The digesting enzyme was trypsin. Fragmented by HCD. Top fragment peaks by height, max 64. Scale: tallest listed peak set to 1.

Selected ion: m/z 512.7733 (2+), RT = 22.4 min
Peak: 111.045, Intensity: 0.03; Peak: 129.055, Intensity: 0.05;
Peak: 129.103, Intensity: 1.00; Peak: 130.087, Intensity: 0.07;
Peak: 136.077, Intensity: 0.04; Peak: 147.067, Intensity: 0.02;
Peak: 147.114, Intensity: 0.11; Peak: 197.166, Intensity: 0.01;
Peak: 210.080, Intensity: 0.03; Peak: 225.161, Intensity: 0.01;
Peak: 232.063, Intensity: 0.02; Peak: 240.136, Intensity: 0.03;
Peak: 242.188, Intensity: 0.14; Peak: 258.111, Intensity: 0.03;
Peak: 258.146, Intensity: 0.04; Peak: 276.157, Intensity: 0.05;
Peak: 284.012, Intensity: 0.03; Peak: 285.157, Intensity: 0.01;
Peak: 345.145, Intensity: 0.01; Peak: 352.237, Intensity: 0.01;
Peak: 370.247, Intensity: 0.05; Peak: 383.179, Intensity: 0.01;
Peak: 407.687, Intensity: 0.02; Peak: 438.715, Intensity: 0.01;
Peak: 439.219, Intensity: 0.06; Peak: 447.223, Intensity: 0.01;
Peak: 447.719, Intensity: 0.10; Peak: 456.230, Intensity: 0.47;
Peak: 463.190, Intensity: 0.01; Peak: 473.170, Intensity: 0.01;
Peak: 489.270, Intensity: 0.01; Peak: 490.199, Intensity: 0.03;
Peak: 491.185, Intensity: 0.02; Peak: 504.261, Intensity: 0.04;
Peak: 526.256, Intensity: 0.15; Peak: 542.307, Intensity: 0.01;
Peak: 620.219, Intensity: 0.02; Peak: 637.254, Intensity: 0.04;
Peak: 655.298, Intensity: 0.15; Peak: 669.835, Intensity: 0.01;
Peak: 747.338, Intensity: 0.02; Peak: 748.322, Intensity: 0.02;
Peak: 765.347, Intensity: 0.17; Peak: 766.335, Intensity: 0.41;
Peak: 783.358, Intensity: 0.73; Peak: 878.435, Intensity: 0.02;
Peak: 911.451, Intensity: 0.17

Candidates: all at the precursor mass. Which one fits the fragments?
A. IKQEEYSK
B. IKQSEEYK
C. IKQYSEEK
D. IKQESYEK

D, i.e. IKQESYEK. b and y ions with a match: 9 for A, 9 for B, 9 for C and 11 for D.

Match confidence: firm
Assignments: 129.103 y_1-H2O | 130.087 y_1-NH3 | 136.077 immonium Y | 147.114 y_1 | 225.161 b_2-NH3 | 242.188 b_2 | 258.111 QE internal | 258.146 y_2-H2O | 276.157 y_2 | 345.145 QES internal | 352.237 b_3-H2O | 370.247 b_3 | 383.179 y_6-H2O²⁺ | 439.219 y_3 | 447.223 y_7-H2O²⁺ | 447.719 y_7-NH3²⁺ | 456.230 y_7²⁺ | 504.261 precursor-NH3²⁺ | 526.256 y_4 | 655.298 y_5 | 765.347 y_6-H2O | 766.335 y_6-NH3 | 783.358 y_6 | 878.435 b_7 | 911.451 y_7